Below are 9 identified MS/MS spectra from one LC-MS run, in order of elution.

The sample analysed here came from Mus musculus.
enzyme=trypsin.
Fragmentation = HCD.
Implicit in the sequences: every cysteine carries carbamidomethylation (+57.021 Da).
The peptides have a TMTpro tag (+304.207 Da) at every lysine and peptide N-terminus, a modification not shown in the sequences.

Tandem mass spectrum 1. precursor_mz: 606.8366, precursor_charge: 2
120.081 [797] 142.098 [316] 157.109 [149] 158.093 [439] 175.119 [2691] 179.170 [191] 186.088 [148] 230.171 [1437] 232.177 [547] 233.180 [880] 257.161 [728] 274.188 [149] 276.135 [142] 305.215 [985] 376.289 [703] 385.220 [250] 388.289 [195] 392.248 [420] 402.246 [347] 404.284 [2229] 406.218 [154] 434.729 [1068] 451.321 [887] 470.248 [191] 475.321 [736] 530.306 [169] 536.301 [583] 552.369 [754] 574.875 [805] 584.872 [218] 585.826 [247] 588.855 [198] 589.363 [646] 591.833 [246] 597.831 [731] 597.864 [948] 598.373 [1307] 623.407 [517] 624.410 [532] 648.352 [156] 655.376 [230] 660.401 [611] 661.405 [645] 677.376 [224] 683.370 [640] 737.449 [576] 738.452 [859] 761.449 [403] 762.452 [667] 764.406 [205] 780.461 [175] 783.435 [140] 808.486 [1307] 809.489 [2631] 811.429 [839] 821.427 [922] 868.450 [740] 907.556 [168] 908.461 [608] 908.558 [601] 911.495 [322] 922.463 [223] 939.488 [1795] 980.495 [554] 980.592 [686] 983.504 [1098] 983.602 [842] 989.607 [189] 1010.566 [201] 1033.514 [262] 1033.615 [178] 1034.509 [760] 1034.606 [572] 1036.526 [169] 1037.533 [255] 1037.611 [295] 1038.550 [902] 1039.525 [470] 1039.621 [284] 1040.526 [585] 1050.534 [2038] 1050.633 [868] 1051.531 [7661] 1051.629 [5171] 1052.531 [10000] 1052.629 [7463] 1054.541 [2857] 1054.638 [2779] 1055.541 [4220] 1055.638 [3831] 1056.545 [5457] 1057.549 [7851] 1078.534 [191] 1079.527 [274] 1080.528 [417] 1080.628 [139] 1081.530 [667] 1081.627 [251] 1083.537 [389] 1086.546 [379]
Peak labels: 175.119 [y1]; 274.188 [y2]; 402.246 [y4]; 530.306 [y5]; 677.376 [y6]; 764.406 [y7]; 821.427 [y8]; 392.248 [b1]; 536.301 [b3]; 683.370 [b4]; 811.429 [b5]; 868.450 [b6]; 939.488 [b7]; 1038.550 [b8]; 157.109 [y1-H2O]; 158.093 [y1-NH3]; 257.161 [y2-NH3]; 385.220 [y4-NH3]; 922.463 [b7-NH3]; 655.376 [a4]; 783.435 [a5]; 911.495 [a7]; 1010.566 [a8]; 597.831 [prec-H2O++]; 120.081 [Imm-F]; 305.215 [whole tag]
Shortlist:
  SGSFQGAVR | fairly confident, 90%
Molecular formula: C46[13C]7H86N14[15N]2O16
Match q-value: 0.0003
Neutral mass: 1211.659 Da

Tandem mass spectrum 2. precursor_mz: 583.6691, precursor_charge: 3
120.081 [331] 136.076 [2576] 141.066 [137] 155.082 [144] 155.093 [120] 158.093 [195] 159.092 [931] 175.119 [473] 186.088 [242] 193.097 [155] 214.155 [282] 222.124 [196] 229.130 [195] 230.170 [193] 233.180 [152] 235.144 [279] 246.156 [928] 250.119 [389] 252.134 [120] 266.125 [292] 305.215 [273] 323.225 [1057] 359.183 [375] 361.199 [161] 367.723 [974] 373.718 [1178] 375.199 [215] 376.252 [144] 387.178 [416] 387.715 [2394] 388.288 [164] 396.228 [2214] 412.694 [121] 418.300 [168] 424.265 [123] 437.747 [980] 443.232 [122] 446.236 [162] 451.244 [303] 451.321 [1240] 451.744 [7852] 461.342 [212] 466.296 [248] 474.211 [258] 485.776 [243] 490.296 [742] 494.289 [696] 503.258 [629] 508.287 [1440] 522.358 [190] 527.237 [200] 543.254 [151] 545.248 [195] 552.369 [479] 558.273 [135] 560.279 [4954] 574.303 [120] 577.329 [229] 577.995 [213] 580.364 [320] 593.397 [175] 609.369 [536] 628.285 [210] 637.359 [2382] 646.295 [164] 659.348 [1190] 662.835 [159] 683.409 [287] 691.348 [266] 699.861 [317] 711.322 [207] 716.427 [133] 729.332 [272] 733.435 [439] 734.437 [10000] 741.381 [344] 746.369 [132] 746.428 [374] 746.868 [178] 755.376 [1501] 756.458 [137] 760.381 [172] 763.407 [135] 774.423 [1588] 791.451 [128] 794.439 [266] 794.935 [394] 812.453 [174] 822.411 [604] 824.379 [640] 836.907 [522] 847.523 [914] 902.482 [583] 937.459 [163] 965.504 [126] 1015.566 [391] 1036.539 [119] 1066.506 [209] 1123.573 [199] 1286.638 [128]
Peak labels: 451.321 [y1]; 580.364 [y2]; 734.437 [y4]; 367.723 [y4++]; 847.523 [y5]; 424.265 [y5++]; 376.252 [b1]; 490.296 [b2]; 637.359 [b3]; 774.423 [b4]; 387.715 [b4++]; 902.482 [b5]; 451.744 [b5++]; 1015.566 [b6]; 508.287 [b6++]; 716.427 [y4-H2O]; 443.232 [b5-NH3++]; 609.369 [a3]; 746.428 [a4]; 577.995 [prec-NH3+++]; 155.082 [int. PG]; 266.125 [int. HQ]; 527.237 [int. NFHQ]; 120.081 [Imm-F]; 305.215 [whole tag]
Shortlist:
  ANFHQIPGEK | confident, 99%
Molecular formula: C67[13C]14H127N17[15N]4O21
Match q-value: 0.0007
Neutral mass: 1747.985 Da

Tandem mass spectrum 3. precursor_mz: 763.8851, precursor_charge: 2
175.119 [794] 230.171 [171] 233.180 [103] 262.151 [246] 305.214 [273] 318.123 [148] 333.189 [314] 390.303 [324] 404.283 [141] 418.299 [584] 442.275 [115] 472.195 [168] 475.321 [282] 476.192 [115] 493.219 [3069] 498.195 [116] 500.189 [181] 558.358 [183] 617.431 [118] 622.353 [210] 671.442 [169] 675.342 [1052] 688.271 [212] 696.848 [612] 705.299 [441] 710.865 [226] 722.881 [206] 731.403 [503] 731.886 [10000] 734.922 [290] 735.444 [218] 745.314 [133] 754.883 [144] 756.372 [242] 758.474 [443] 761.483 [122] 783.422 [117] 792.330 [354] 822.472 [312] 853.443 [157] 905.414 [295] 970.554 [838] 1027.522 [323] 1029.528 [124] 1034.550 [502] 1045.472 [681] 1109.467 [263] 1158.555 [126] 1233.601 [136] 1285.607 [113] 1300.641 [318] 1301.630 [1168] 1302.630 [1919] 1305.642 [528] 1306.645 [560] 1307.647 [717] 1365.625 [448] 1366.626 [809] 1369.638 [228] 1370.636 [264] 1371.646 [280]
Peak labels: 175.119 [y1]; 493.219 [y4]; 705.299 [y6]; 792.330 [y7]; 905.414 [y8]; 1109.467 [y10]; 418.299 [b1]; 475.321 [b2]; 622.353 [b3]; 735.444 [b4]; 822.472 [b5]; 1034.550 [b7]; 318.123 [y2-NH3]; 476.192 [y4-NH3]; 688.271 [y6-NH3]; 1045.472 [y10-CH4SO]; 558.358 [b3-CH4SO]; 671.442 [b4-CH4SO]; 758.474 [b5-CH4SO]; 970.554 [b7-CH4SO]; 390.303 [a1]; 731.886 [prec-CH4SO++]; 754.883 [prec-H2O++]; 305.214 [whole tag]
Shortlist:
  LGM[+15.9949]LSPDGTCR | confident, 99%
Molecular formula: C56[13C]7H108N16[15N]2O21S2
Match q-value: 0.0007
Neutral mass: 1525.756 Da

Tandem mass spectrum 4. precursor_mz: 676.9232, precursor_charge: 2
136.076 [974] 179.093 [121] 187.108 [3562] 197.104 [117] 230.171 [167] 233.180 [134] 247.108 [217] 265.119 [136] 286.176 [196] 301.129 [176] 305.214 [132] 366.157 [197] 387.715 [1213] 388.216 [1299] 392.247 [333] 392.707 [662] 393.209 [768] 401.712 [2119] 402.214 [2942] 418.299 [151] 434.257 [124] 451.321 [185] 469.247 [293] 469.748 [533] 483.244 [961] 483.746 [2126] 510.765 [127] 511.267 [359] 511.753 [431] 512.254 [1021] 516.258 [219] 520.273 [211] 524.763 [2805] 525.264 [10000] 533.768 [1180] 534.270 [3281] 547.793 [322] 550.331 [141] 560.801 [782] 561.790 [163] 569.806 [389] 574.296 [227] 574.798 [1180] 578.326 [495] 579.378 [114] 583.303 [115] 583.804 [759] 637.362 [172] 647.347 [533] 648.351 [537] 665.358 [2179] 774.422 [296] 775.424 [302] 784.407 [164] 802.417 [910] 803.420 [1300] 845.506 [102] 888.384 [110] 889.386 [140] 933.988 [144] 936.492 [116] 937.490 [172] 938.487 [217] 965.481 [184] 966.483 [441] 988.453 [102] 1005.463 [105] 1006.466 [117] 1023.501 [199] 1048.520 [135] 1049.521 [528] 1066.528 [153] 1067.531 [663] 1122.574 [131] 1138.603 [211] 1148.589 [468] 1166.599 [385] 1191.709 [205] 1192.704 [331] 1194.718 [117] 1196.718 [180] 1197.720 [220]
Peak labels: 451.321 [y1]; 579.378 [y3]; 434.257 [b1]; 845.506 [b5]; 305.214 [whole tag]
Shortlist:
  EINLAGK | fairly confident, 90%
Molecular formula: C48[13C]14H107N11[15N]4O17
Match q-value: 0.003
Neutral mass: 1351.832 Da

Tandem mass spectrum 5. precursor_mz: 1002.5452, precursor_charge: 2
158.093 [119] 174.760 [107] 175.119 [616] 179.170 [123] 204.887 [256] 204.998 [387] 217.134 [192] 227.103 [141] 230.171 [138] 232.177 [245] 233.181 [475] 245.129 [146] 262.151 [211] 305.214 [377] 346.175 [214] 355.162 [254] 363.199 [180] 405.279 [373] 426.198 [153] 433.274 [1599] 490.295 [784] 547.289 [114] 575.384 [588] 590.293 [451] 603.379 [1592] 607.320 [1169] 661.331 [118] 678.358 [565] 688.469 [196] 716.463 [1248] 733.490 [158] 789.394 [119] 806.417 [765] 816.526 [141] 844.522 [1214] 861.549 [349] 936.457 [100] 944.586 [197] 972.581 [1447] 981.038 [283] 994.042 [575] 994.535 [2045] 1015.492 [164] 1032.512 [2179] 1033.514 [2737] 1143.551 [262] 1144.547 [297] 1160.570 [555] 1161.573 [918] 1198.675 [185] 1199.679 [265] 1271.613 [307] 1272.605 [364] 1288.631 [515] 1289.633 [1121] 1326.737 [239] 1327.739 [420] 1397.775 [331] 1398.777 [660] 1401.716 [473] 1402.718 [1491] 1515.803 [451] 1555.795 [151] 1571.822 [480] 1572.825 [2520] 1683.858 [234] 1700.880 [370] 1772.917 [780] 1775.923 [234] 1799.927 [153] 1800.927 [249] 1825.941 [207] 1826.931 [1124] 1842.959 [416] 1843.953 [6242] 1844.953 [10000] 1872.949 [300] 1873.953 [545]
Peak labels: 175.119 [y1]; 262.151 [y2]; 363.199 [y3]; 607.320 [y5]; 678.358 [y6]; 806.417 [y7]; 1032.512 [y9]; 1160.570 [y10]; 1288.631 [y11]; 1401.716 [y12]; 1571.822 [y14]; 433.274 [b1]; 490.295 [b2]; 603.379 [b3]; 716.463 [b4]; 844.522 [b5]; 972.581 [b6]; 1198.675 [b8]; 1326.737 [b9]; 1397.775 [b10]; 158.093 [y1-NH3]; 346.175 [y3-NH3]; 590.293 [y5-NH3]; 661.331 [y6-NH3]; 789.394 [y7-NH3]; 1015.492 [y9-NH3]; 1143.551 [y10-NH3]; 1271.613 [y11-NH3]; 405.279 [a1]; 575.384 [a3]; 688.469 [a4]; 816.526 [a5]; 944.586 [a6]; 994.042 [prec-NH3++]; 355.162 [int. QPE]; 426.198 [int. PEQA]; 305.214 [whole tag]; 1033.514 [y9 isotope]; 1144.547 [y10-NH3 isotope]; 1199.679 [b8 isotope]
Shortlist:
  QGLLQQPEQAPFTSR | confident, 99%
Molecular formula: C82[13C]7H143N23[15N]2O27
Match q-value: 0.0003
Neutral mass: 2003.076 Da

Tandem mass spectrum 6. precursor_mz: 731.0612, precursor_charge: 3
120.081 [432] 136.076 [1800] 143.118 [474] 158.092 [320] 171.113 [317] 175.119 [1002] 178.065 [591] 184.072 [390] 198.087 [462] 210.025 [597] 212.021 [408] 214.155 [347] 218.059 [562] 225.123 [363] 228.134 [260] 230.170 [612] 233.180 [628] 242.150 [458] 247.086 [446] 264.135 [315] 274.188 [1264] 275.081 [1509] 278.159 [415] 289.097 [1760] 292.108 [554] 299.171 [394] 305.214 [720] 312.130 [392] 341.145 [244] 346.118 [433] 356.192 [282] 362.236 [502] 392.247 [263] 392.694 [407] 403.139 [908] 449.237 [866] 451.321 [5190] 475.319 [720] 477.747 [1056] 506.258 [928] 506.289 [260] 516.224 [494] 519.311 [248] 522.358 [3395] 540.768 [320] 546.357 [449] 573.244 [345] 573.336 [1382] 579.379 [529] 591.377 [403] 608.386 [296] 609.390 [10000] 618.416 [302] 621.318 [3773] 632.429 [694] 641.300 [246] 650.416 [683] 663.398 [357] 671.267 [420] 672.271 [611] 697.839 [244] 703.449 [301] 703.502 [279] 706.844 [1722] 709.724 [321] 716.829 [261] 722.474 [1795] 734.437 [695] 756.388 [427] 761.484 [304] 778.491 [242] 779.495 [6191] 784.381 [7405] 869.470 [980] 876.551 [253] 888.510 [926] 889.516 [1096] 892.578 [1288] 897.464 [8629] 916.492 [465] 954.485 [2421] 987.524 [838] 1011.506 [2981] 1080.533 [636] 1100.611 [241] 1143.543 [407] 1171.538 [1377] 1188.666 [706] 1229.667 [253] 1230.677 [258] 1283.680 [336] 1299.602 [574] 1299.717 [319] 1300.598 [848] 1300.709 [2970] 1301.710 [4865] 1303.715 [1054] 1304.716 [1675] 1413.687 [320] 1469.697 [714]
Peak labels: 451.321 [y1]; 522.358 [y2]; 609.390 [y3]; 722.474 [y4]; 779.495 [y5]; 892.578 [y6]; 392.247 [b1]; 506.289 [b2]; 621.318 [b3]; 784.381 [b4]; 897.464 [b5]; 954.485 [b6]; 1011.506 [b7]; 1171.538 [b8]; 1299.602 [b9]; 1469.697 [b11]; 591.377 [y3-H2O]; 761.484 [y5-H2O]; 756.388 [a4]; 869.470 [a5]; 1143.543 [a8]; 143.118 [int. IG-CO]; 171.113 [int. IG]; 214.155 [int. QL-CO]; 218.059 [int. GC]; 228.134 [int. IGG]; 242.150 [int. QL]; 275.081 [int. GGC]; 289.097 [int. CQ]; 299.171 [int. QLG]; 346.118 [int. GCQ]; 403.139 [int. GGCQ]; 136.076 [Imm-Y]; 305.214 [whole tag]; 1300.598 [b9 isotope]
Shortlist:
  SNDYIGGCQLGISAK | confident, 99%
Molecular formula: C82[13C]14H157N21[15N]4O30S
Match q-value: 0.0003
Neutral mass: 2190.162 Da

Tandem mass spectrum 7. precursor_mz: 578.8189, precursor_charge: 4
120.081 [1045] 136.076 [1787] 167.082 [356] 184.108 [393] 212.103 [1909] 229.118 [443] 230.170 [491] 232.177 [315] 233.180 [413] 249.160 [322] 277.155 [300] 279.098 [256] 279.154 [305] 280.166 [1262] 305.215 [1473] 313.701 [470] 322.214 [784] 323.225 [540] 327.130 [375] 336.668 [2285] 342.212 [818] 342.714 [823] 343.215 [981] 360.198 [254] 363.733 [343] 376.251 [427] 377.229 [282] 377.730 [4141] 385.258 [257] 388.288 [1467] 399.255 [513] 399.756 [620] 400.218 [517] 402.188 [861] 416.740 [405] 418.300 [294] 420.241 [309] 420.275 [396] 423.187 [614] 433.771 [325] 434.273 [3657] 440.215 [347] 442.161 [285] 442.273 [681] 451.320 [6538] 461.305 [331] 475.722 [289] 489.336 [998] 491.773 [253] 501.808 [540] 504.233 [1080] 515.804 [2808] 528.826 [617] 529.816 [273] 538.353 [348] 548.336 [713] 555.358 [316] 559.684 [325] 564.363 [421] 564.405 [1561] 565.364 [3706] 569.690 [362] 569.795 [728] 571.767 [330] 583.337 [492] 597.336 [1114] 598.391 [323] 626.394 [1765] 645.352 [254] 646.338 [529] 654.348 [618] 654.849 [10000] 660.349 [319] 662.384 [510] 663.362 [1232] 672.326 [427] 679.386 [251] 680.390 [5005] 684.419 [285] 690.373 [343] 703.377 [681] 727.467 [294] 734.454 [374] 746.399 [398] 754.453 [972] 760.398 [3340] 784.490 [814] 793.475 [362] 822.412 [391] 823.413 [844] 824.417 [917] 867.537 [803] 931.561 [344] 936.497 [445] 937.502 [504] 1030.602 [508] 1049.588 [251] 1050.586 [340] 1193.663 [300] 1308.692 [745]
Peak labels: 451.320 [y1]; 565.364 [y2]; 680.390 [y3]; 793.475 [y4]; 646.338 [y13+++]; 376.251 [b1]; 489.336 [b2]; 626.394 [b3]; 313.701 [b3++]; 754.453 [b4]; 377.730 [b4++]; 867.537 [b5]; 434.273 [b5++]; 1030.602 [b6]; 515.804 [b6++]; 1193.663 [b7]; 597.336 [b7++]; 1308.692 [b8]; 654.849 [b8++]; 703.377 [b9++]; 760.398 [b10++]; 548.336 [y2-NH3]; 662.384 [y3-H2O]; 663.362 [y3-NH3]; 184.108 [int. PN-CO]; 212.103 [int. PN]; 229.118 [int. ID]; 249.160 [int. LY-CO]; 277.155 [int. LY]; 279.098 [int. YD]; 327.130 [int. DPN]; 440.215 [int. DPNI]; 442.161 [int. YYD]; 136.076 [Imm-Y]; 305.215 [whole tag]
Shortlist:
  ALHQLYYDPNIDNK | confident, 99%
Molecular formula: C93[13C]14H164N22[15N]4O30
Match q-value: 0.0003
Neutral mass: 2311.246 Da

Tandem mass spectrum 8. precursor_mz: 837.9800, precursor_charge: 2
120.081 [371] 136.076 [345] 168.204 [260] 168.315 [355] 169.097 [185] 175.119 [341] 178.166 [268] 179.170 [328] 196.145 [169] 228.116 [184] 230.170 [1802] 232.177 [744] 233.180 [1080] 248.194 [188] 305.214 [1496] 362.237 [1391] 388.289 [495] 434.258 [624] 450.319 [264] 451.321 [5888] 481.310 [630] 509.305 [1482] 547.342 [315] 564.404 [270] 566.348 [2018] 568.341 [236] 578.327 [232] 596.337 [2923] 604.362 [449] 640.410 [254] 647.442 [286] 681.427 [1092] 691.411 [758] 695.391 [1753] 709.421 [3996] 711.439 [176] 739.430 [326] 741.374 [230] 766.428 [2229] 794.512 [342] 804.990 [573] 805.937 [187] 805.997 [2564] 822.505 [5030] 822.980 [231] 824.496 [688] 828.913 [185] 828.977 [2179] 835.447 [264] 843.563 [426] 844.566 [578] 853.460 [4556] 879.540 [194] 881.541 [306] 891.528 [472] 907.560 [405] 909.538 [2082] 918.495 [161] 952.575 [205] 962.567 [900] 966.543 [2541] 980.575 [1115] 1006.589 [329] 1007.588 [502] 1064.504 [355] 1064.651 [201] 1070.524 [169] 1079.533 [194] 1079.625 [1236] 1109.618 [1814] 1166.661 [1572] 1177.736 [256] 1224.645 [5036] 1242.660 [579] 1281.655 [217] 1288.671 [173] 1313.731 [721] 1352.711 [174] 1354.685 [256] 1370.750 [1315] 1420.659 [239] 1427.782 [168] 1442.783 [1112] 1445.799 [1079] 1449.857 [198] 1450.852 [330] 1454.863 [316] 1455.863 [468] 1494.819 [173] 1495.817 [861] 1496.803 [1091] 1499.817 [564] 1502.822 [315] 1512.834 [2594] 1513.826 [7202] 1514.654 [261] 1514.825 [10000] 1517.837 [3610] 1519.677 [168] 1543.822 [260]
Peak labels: 451.321 [y1]; 566.348 [y2]; 695.391 [y3]; 766.428 [y4]; 853.460 [y5]; 966.543 [y6]; 1079.625 [y7]; 1166.661 [y8]; 1313.731 [y9]; 362.237 [b1]; 509.305 [b2]; 596.337 [b3]; 709.421 [b4]; 822.505 [b5]; 909.538 [b6]; 980.575 [b7]; 1109.618 [b8]; 1224.645 [b9]; 835.447 [y5-H2O]; 578.327 [b3-H2O]; 691.411 [b4-H2O]; 891.528 [b6-H2O]; 962.567 [b7-H2O]; 481.310 [a2]; 568.341 [a3]; 681.427 [a4]; 794.512 [a5]; 881.541 [a6]; 952.575 [a7]; 828.977 [prec-H2O++]; 120.081 [Imm-F]; 305.214 [whole tag]
Shortlist:
  GFSLLSAEDK | confident, 99%
Molecular formula: C63[13C]14H125N13[15N]4O23
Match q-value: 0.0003
Neutral mass: 1673.945 Da

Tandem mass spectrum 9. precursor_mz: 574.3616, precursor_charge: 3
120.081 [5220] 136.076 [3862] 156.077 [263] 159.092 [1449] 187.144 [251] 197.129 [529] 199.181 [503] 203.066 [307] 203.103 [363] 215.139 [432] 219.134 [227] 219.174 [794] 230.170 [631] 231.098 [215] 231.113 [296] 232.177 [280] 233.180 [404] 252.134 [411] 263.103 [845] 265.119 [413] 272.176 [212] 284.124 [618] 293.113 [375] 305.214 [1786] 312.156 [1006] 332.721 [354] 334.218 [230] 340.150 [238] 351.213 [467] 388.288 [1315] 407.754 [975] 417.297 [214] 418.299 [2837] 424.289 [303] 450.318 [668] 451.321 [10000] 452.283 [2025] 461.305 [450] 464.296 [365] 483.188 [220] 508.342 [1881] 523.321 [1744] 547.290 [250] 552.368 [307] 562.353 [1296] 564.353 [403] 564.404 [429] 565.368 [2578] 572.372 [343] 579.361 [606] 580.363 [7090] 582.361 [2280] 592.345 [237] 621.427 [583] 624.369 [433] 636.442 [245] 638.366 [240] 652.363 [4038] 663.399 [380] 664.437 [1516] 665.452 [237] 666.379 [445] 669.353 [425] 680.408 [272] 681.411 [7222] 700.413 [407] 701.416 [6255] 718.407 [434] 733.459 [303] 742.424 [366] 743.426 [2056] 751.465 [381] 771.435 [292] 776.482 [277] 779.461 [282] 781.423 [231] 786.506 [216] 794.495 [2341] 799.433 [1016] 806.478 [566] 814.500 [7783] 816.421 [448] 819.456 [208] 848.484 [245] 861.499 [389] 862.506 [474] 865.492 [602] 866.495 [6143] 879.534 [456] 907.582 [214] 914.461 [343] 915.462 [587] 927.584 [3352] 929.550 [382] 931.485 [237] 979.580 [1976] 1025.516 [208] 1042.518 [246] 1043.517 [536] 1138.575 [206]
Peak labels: 451.321 [y1]; 580.363 [y2]; 681.411 [y3]; 794.495 [y4]; 907.582 [y5]; 418.299 [b1]; 572.372 [b3]; 701.416 [b4]; 814.500 [b5]; 927.584 [b6]; 562.353 [y2-H2O]; 663.399 [y3-H2O]; 776.482 [y4-H2O]; 786.506 [a5]; 187.144 [int. IT-CO]; 197.129 [int. IT-H2O]; 203.103 [int. TE-CO]; 215.139 [int. IT]; 231.098 [int. TE]; 284.124 [int. PGE]; 305.214 [whole tag]
Shortlist:
  LPGELLITEK | confident, 99%
Molecular formula: C67[13C]14H139N13[15N]4O22
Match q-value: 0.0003
Neutral mass: 1720.063 Da